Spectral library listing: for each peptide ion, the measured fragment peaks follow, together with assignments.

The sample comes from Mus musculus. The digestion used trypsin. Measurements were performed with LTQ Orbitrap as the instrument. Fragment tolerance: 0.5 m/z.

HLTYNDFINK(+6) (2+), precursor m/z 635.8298
223.26,6 <a2>
251.27,29 <b2>
267.36,5
288.30,4
290.08,6
407.15,5
470.29,4
488.29,4
514.89,7
520.79,5
525.39,3
526.97,22
542.28,5
553.78,4
554.63,4
558.27,4
562.02,4
564.10,4
576.70,4
581.55,8
585.20,4
587.32,9
588.95,4
590.18,10
590.88,13
592.36,7
599.10,18
599.88,6
602.68,5
605.47,21
608.36,11
609.31,4
610.97,11
611.79,9
613.04,12
614.02,15
617.03,37
617.85,54
618.97,4
619.73,4
620.69,10
621.61,12
622.38,4
623.73,24
624.75,15
626.16,52
626.79,100 <parent-H2O^2>
627.50,9
726.14,10 <b6-H2O>
744.35,21 <b6>
872.59,6
891.27,8 <b7>
919.45,12 <y7>
983.40,8
986.45,4 <b8-H2O>
1002.01,4
1002.62,7
1004.43,14 <b8>
1018.41,13
1019.64,22
1020.40,70 <y8>
1028.54,5
1118.29,5 <b9>
1133.55,11 <y9>
Reliability: secure

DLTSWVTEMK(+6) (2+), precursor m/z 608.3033
201.31,11 <a2>
229.20,8 <b2>
261.40,3
262.32,4
284.10,6 <y2>
295.27,2
312.08,4 <b3-H2O>
330.25,4 <b3>
375.35,5
395.36,6
399.26,5 <b4-H2O>
413.20,8 <y3>
461.12,9
485.32,6
487.97,2
493.56,3
494.29,4
514.22,17 <y4>
536.21,5
550.91,3
571.09,2
572.24,5
574.26,2
577.37,3
584.66,5
585.37,9 <b5-H2O>
589.22,10
590.19,40
591.09,5
594.91,3
595.99,14
598.51,28
599.34,100 <parent-H2O^2>
657.55,5
668.56,2
684.31,7 <b6-H2O>
700.17,3
702.03,9
705.37,3
723.82,9
728.65,2
780.10,5
780.82,3
785.38,4 <b7-H2O>
789.07,4
793.79,2
796.72,2
799.44,13 <y6>
803.01,28
811.51,18
824.16,5
837.48,3
845.45,4
886.34,18 <y7>
887.31,3 <y7 isotope>
913.88,3
914.58,4
915.49,3
932.32,8 <b8>
951.38,2
969.52,3 <y8-H2O>
986.58,11
987.49,33 <y8>
1063.42,3 <b9>
Reliability: secure

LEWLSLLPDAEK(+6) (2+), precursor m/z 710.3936
243.24,11 <b2>
429.18,21 <b3>
514.02,11
529.35,11
542.03,20 <b4>
547.27,9 <y5-H2O>
560.37,8
564.61,39
565.27,100 <y5>
578.24,7
579.47,7
580.23,17
589.21,35 <y10^2>
593.11,8
595.88,11
610.31,10
611.20,22 <b5-H2O>
618.98,10
631.21,9
635.99,8
636.83,12
660.52,6
666.26,8
673.44,8
677.43,9
678.23,98 <y6>
679.39,8 <y6 isotope>
682.19,7
686.39,8
688.66,6
691.46,29
692.26,41
693.01,12
697.82,14
698.68,7
700.43,15
701.23,25 <parent-H2O^2>
724.26,28 <b6-H2O>
742.22,56 <b6>
743.36,6 <b6 isotope>
791.43,38 <y7>
796.10,6
820.59,9
827.28,8
837.38,31 <b7-H2O>
846.75,7
855.22,87 <b7>
873.33,6
876.43,6
877.91,45
878.64,53 <y8>
884.01,6
891.33,6
931.49,9
932.47,7
934.19,6
942.33,9
946.60,20
948.34,8
955.57,15
958.14,6
991.44,18 <y9>
1177.63,26 <y10>
1267.38,11 <b11>
Reliability: secure

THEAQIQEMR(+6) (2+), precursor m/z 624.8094
195.16,6
221.25,3
222.24,2
239.18,33 <b2>
306.14,2
312.18,11 <y2>
332.19,4
350.16,5 <b3-H2O>
368.11,21 <b3>
421.08,2 <b4-H2O>
439.07,4 <b4>
441.25,8 <y3>
443.69,4
453.05,3
480.36,2
501.61,3
502.64,8
503.40,2
517.98,2
552.28,9 <y4-NH3>
553.36,2 <y4-NH3 isotope>
567.21,10 <b5>
569.19,18 <y4>
574.37,22 <y9^2>
579.43,3
585.20,9
594.03,3
597.69,5
598.47,28
602.62,3
606.06,8
607.13,10
607.96,2
614.95,79
615.90,29
662.26,3 <b6-H2O>
680.28,13 <b6>
681.54,3
682.30,15 <y5>
683.43,2 <y5 isotope>
702.43,2
703.30,4
808.39,7 <b7>
809.38,3 <b7 isotope>
810.34,16 <y6>
811.37,2 <y6 isotope>
818.54,3
881.35,52 <y7>
882.41,8 <y7 isotope>
886.56,4
904.40,7
905.30,11
906.42,4
919.27,2 <b8-H2O>
937.33,14 <b8>
938.36,4 <b8 isotope>
992.37,8 <y8-H2O>
993.37,3
1004.32,4
1010.39,100 <y8>
1011.50,14 <y8 isotope>
1068.44,4 <b9>
1076.49,2
1094.40,5
Reliability: secure